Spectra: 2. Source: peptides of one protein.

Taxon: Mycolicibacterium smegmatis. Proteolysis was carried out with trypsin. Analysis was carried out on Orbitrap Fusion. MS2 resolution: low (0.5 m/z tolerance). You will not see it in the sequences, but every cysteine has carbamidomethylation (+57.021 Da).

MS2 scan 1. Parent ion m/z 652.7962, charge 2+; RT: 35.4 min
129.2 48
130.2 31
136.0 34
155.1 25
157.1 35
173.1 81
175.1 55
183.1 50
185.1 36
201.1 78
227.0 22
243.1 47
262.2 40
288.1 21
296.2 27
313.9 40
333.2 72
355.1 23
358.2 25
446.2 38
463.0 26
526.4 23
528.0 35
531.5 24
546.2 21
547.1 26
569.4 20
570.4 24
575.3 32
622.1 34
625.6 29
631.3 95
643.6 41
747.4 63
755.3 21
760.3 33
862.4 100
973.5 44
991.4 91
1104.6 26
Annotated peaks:
| m/z | ion |
|---|---|
| 262.2 | y2 |
| 333.2 | y3 |
| 446.2 | y4 |
| 575.3 | y5 |
| 747.4 | y7 |
| 862.4 | y8 |
| 991.4 | y9 |
| 1104.6 | y10 |
| 201.1 | b2 |
| 183.1 | b2-H2O |
| 296.2 | b3-H2O |
| 173.1 | a2 |
| 643.6 | precursor-H2O++ |
Interpretation: EALEDGDELADK
Certainty: confident, 99%

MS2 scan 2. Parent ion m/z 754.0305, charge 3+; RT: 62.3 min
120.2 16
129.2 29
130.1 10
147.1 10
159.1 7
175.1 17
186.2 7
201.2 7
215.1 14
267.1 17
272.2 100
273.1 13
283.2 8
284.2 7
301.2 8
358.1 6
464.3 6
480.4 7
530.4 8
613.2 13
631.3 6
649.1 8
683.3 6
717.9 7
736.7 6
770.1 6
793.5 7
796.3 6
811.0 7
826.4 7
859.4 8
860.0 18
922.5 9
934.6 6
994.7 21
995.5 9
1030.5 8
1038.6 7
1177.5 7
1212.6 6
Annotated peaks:
| m/z | ion |
|---|---|
| 147.1 | y1 |
| 793.5 | y7 |
| 922.5 | y8 |
| 530.4 | y9++ |
| 717.9 | y12++ |
| 811.0 | y14++ |
| 859.4 | y15++ |
| 358.1 | b3 |
| 272.2 | b5++ |
| 1038.6 | b10 |
| 770.1 | b14++ |
| 934.6 | b17++ |
| 129.2 | y1-H2O |
| 215.1 | a2 |
| 120.2 | Imm-F |
Interpretation: LEDGKPGEPDYHEALSEFVK
Certainty: confident, 99%

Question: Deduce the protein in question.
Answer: Hemerythrin HHE cation binding region (MSMEI_6051, I7GAB3).

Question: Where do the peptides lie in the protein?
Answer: EALEDGDELADK (63-74), LEDGKPGEPDYHEALSEFVK (89-108).

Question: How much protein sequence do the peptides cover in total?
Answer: 32 of its 194 residues (16%).